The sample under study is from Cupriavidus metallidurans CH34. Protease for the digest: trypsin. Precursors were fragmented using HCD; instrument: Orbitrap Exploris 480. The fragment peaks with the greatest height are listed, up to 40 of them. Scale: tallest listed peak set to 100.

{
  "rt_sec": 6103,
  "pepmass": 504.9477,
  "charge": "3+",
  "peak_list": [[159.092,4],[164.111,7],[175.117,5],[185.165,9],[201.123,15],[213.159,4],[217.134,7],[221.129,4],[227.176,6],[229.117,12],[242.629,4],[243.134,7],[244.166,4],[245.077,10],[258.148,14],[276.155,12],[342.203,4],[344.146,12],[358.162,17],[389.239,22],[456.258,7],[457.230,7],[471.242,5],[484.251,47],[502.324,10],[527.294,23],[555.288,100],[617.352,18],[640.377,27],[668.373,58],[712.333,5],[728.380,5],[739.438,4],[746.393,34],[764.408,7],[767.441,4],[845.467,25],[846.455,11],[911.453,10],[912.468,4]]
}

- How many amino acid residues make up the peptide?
  Peptide length = 13 residues.

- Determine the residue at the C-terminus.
  Lysine, written K.

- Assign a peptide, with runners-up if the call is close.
  1. RTPEALVEDILEK (high)

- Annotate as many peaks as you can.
  185.165 = internal-LV-28 | 201.123 = internal-VE-28 | 213.159 = internal-LV | 227.176 = internal-IL | 229.117 = internal-VE | 242.629 = b4(2+) | 243.134 = internal-LE | 245.077 = internal-ED | 258.148 = y2-18 | 276.155 = y2 | 342.203 = internal-LVE | 344.146 = internal-VED | 358.162 = internal-EDI | 389.239 = y3 | 456.258 = a4 | 457.230 = internal-LVED | 471.242 = internal-EDIL | 484.251 = b4 | 502.324 = y4 | 527.294 = a5 | 555.288 = b5 | 617.352 = y5 | 640.377 = a6 | 668.373 = b6 | 728.380 = y6-18 | 746.393 = y6 | 767.441 = b7 | 845.467 = y7

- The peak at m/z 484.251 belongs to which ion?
  m/z 484.251 is b4: the first 4 residues (RTPE), charge 1+.

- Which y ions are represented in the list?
  y2, y3, y4, y5, y6 and y7.

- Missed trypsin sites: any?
  Yes: after R1 (1 in all).

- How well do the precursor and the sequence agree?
  The error is +1.2 ppm relative to the theoretical m/z of 504.9471.